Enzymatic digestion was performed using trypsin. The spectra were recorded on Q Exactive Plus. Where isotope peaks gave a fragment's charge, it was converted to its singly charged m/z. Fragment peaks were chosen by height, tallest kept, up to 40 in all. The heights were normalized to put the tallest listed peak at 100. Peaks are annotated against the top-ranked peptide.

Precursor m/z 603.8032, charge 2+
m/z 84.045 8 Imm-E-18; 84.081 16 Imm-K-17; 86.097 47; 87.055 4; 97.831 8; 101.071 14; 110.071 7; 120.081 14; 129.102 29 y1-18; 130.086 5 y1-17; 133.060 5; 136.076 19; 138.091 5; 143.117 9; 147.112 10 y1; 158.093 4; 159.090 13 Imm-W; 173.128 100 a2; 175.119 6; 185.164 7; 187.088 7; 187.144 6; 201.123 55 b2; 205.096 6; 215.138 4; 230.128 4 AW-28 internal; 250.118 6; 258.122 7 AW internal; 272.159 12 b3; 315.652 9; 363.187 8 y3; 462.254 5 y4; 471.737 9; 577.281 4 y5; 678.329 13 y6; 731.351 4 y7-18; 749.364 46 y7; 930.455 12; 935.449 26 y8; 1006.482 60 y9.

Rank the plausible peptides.
TVAWATDVSEK
Reliability: confident, 99%
Other candidates: none in contention

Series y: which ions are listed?
y1, y3, y4, y5, y6, y7, y8 and y9.

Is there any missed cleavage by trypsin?
The peptide contains none.